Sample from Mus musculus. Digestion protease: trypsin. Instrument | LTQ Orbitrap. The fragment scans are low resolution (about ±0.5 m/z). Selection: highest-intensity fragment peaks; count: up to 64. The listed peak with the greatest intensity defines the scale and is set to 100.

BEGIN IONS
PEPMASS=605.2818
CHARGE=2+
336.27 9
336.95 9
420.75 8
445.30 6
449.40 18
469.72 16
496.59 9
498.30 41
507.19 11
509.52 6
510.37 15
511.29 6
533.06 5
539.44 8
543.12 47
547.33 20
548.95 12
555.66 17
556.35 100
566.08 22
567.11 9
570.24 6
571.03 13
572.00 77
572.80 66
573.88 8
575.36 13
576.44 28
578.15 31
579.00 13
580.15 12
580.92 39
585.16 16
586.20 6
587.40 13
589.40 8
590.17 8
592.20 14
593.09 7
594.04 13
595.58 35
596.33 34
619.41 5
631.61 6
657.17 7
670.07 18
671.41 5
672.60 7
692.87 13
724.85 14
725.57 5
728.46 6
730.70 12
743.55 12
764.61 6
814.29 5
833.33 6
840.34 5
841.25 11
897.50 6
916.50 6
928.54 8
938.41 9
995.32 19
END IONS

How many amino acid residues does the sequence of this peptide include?
11 residues.

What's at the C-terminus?
It is lysine (K).

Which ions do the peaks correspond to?
841.25 [y7], 938.41 [y8 +P], 469.72 [y8(2+)], 995.32 [y9 +G], 498.30 [y9(2+)], 548.95 [y10(2+) +T], 840.34 [y8-98], 420.75 [y8-98(2+)], 897.50 [y9-98], 556.35 [p-98(2+)], 596.33 [p-18(2+)]

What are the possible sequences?
LTGPPPS[+79.9663]FEGK
Reliability: 0.98

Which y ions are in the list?
y7, y8, y9 and y10.